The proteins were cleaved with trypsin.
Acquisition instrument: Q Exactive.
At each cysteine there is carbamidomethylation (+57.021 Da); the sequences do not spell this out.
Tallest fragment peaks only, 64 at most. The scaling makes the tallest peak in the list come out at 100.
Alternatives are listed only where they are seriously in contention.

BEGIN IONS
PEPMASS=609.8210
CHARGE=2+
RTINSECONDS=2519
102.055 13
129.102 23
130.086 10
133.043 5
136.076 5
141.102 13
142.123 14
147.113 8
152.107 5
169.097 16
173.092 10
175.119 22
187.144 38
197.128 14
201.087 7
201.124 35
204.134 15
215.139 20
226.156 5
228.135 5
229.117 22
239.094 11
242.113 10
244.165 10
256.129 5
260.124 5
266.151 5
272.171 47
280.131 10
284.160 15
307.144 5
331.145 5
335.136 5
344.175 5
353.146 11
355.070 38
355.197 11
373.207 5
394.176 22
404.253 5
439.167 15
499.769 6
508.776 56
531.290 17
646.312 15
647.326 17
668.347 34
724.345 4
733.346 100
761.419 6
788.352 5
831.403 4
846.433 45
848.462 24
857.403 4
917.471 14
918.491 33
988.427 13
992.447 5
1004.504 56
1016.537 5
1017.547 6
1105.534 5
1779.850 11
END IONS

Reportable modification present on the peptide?
No reportable modification.

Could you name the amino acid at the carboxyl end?
That is arginine (R).

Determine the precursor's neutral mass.
Result 1217.627 Da; calc: (m/z − 1.00728) × 2.

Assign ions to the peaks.
175.119 y(1)
531.290 y(4)
646.312 y(5)
733.346 y(6)
846.433 y(7)
917.471 y(8)
1004.504 y(9)
1105.534 y(10)
215.139 b(2)
373.207 b(4)
197.128 b(2)-H2O
284.160 b(3)-H2O
355.197 b(4)-H2O
187.144 a(2)
242.113 TSA-H2O internal
260.124 TSA internal
102.055 immonium E

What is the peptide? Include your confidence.
LTSALSDEQVR
Assignment confidence: very strong

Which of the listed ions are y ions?
y1, y4, y5, y6, y7, y8, y9 and y10.